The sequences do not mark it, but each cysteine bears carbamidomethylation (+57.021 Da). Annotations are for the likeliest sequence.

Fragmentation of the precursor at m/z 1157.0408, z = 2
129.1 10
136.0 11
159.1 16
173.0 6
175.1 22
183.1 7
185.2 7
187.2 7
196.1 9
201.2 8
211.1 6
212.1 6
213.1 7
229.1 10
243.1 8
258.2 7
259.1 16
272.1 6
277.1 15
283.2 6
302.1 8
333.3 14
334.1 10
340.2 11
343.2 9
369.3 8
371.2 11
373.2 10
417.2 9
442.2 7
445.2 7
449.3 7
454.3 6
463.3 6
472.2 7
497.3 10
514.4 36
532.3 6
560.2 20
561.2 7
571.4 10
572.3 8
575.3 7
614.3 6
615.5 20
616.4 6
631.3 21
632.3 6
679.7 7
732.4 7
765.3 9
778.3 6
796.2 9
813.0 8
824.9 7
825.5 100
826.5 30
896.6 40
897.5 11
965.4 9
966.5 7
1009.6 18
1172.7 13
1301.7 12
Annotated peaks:
ion	m/z
imm Y	136.0
imm W	159.1
y1	175.1
b2-H2O	259.1
b2	277.1
y3	417.2
b3-H2O	445.2
b3	463.3
y4-NH3	497.3
y4	514.4
b4-H2O	560.2
y5	615.5
y5 isotope	616.4
b5-H2O	631.3
b6-H2O	778.3
b6	796.2
y7	825.5
y7 isotope	826.5
y8	896.6
y8 isotope	897.5
y9	1009.6
y10	1172.7
y11	1301.7
Peptide: EM[Oxidation]WDAFSEEYLAPITPLER, 99%
Modified residues: oxidation on M2
Elemental formula: C105H153N23O34S
Precursor error: -0.0 ppm
Bonds covered: 12 of 18
Observed mass: 2312.067 Da
Order not shown by the fragments: E1-M2, D4-F6, S7-E8, P13-I14, L17-E18

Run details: This sample is of Mycolicibacterium smegmatis origin. The sample: material: whole cells; medium: Middlebrook 7H9; time: mid-exponential phase (OD600 0.8); genotype: wild type. Digestion protease: trypsin. The data come from Orbitrap Fusion. Fragment tolerance: 0.5 m/z.